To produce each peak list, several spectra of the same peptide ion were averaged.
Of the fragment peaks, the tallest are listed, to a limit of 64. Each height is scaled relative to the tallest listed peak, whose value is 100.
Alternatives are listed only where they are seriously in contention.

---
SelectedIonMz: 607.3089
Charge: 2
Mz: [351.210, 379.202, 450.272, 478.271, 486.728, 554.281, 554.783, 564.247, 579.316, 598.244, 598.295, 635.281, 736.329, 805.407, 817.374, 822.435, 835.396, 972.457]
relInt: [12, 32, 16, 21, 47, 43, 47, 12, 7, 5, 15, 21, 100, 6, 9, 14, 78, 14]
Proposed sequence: AGLHVTATC[+57.0215]GAR, probability 0.90
Modified residues: carbamidomethylation on C9
Assigned peaks: 351.21 -> a4; 379.20 -> b4; 450.27 -> a5; 478.27 -> b5; 486.73 -> y9^2; 564.25 -> y5; 579.32 -> b6; 598.30 -> precursor-H2O^2; 635.28 -> y6; 736.33 -> y7; 835.40 -> y8; 972.46 -> y9

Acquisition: The sample material stems from Zea mays. Fragment ions were generated by CID.